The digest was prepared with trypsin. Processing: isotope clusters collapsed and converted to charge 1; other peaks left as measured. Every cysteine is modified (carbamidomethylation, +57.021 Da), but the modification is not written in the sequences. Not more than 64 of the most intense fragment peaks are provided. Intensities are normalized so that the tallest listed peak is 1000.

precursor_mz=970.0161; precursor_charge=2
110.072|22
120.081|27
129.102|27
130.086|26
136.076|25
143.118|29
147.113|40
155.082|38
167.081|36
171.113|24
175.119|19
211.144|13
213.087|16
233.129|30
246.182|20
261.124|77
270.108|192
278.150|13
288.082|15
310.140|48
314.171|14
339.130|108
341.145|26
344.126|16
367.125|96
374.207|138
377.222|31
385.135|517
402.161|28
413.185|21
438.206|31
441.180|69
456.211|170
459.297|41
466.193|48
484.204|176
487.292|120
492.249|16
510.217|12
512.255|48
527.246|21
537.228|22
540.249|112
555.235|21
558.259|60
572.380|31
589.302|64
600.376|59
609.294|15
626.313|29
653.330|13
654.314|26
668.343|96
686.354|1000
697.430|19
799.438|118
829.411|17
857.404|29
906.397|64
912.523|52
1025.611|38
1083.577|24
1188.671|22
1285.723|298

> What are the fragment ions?
686.354: y6, 385.135: internal PGDD, 1285.723: y11, 270.108: internal PGD, 484.204: internal PGDDV, 374.207: internal PYL, 487.292: internal PYLL, 799.438: y7, 540.249: internal PPDMV, 668.343: y6-H2O, 261.124: internal PY, 441.180: internal PPDM, 589.302: y5, 600.376: internal PYLLL, 912.523: y8, 310.140: internal PPD, 147.113: y1, 1025.611: y9, 155.082: internal PG, 377.222: y3, 233.129: internal PY-CO, 143.118: a2, 626.313: a7, 129.102: y1-H2O, 341.145: internal APGD, 654.314: b7, 130.086: y1-NH3, 136.076: imm. Y, 171.113: b2, 1188.671: y10, 537.228: b6-H2O, 246.182: y2, 697.430: internal PYLLLP, 213.087: internal PD, 492.249: y4, 344.126: internal PDM, 288.082: internal GDD, 211.144: internal LP

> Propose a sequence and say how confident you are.
VAPGDDVPYLLLPPDMVK [99%]

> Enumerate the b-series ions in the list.
b2 and b7.

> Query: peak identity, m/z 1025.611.
The annotation at m/z 1025.611 is y9, which stands for the last 9 residues (LLLPPDMVK), charge 1+.

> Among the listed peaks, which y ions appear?
y1, y2, y3, y4, y5, y6, y7, y8, y9, y10 and y11.